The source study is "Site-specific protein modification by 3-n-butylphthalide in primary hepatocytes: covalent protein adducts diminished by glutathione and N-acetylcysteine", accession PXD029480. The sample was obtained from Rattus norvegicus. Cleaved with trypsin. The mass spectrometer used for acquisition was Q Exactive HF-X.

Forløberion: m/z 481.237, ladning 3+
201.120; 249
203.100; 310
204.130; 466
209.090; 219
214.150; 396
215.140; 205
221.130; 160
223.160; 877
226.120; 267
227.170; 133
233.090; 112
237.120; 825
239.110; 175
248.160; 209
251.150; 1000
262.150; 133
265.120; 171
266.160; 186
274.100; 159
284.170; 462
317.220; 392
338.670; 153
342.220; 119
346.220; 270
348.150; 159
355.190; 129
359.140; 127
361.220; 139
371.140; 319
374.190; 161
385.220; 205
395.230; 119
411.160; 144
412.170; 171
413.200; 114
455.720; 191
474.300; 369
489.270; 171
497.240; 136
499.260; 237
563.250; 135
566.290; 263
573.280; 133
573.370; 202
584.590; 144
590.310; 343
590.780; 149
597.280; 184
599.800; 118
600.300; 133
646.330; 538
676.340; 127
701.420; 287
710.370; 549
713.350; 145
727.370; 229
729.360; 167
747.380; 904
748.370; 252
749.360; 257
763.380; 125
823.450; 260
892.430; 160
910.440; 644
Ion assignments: 284.170 (y2 +HK), 385.220 (y3 +T), 499.260 (y4 +N), 646.330 (y5 +F), 747.380 (y6 +T), 374.190 (y6^2), 910.440 (y7 +Y), 455.720 (y7^2), 266.160 (y2-H2O), 729.360 (y6-H2O), 892.430 (y7-H2O), 497.240 (y8-H2O^2), 413.200 (b4-H2O)
Leading candidate: ESITTYTFNTHK (secure)
Elemental formula: C64H96N16O22 | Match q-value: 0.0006 | Species: Rattus norvegicus | Precursor neutral mass: 1440.689 Da | Order not shown by the fragments: E1-T5, H11-K12